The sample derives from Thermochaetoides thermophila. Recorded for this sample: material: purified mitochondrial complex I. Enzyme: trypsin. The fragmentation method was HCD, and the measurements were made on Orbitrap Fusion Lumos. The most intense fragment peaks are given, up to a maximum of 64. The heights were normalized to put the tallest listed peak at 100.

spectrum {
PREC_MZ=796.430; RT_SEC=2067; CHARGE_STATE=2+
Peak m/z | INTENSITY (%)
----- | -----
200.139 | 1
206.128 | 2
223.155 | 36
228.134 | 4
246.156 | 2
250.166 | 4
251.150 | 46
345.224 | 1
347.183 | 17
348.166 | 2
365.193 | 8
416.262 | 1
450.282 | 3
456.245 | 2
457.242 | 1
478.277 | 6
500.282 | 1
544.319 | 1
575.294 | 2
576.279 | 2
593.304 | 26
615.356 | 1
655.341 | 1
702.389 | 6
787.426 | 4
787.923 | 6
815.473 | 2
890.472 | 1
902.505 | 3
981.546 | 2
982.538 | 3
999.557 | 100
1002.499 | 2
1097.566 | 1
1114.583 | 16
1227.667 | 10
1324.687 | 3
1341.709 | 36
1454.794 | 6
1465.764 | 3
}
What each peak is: 999.557 (y10), 251.150 (b2), 1341.709 (y13), 223.155 (a2), 593.304 (b5), 347.183 (b3-H2O), 1114.583 (y11), 1227.667 (y12), 365.193 (b3), 1454.794 (y14), 787.923 (prec-NH3(2+)), 478.277 (b4), 702.389 (y7), 228.134 (int LN), 787.426 (prec-H2O(2+)), 1324.687 (y13-NH3), 450.282 (a4), 902.505 (y9), 982.538 (y10-NH3), 981.546 (y10-H2O), 575.294 (b5-H2O), 576.279 (b5-NH3), 815.473 (y8), 246.156 (y2), 456.245 (int LNLD), 348.166 (b3-NH3), 615.356 (y6), 890.472 (b8), 1097.566 (y11-NH3), 416.262 (y4), 544.319 (y5), 200.139 (int LN-CO), 500.282 (y10(2+)), 345.224 (y3)
Proposed peptides:
- HLNLDPSISAQAVAR [very high]
Modified residues: none
Formula: C68H114N22O22
Protein: Amine oxidase domain-containing protein (CTHT_0057670, G0SCL6)
Residues: 539-553
Observed mass: 1590.845 Da
Residues the ladder does not order: A14-R15